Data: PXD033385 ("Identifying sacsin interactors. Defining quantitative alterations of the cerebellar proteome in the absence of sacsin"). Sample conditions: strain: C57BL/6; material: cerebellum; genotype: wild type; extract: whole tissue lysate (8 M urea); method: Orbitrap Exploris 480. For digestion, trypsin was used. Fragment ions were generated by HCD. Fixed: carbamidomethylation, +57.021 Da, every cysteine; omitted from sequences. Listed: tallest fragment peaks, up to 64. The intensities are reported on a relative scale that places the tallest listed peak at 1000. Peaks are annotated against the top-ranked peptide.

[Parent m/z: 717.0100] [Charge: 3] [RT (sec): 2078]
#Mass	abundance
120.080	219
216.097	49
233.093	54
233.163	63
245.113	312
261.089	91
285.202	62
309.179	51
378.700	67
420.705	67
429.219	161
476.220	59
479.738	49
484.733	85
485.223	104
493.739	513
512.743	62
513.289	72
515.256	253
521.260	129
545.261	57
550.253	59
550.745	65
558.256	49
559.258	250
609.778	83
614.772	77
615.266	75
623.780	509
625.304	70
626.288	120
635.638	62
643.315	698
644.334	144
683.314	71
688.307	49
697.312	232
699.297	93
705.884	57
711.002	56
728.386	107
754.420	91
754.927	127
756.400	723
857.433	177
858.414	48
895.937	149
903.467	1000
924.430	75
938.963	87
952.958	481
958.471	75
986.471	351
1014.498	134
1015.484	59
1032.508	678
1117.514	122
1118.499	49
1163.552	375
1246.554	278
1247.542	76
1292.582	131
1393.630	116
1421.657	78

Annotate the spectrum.
| m/z | ion |
|---|---|
| 245.113 | y2 |
| 515.256 | y5 |
| 643.315 | y6 |
| 756.400 | y7 |
| 378.700 | y7^2 |
| 903.467 | y8 |
| 1032.508 | y9 |
| 1163.552 | y10 |
| 1292.582 | y11 |
| 285.202 | b2 |
| 728.386 | b6 |
| 857.433 | b7 |
| 429.219 | b7^2 |
| 986.471 | b8 |
| 493.739 | b8^2 |
| 1117.514 | b9 |
| 559.258 | b9^2 |
| 1246.554 | b10 |
| 623.780 | b10^2 |
| 1393.630 | b11 |
| 697.312 | b11^2 |
| 895.937 | b14^2 |
| 952.958 | b16^2 |
| 625.304 | y6-H2O |
| 626.288 | y6-NH3 |
| 1014.498 | y9-H2O |
| 1015.484 | y9-NH3 |
| 420.705 | b7-NH3^2 |
| 484.733 | b8-H2O^2 |
| 485.223 | b8-NH3^2 |
| 550.253 | b9-H2O^2 |
| 550.745 | b9-NH3^2 |
| 614.772 | b10-H2O^2 |
| 615.266 | b10-NH3^2 |
| 688.307 | b11-H2O^2 |
| 958.471 | a8 |
| 711.002 | prec-H2O^3 |
| 216.097 | internal SQ |
| 233.093 | internal EM-CO |
| 261.089 | internal EM |
| 120.080 | imm F |

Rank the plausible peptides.
RKPMSQEEMEFIQRGGPE
Assignment confidence: 0.99

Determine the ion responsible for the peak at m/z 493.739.
The ion b8^2 gives the peak at m/z 493.739; it corresponds to the first 8 residues (RKPMSQEE), charge 2+.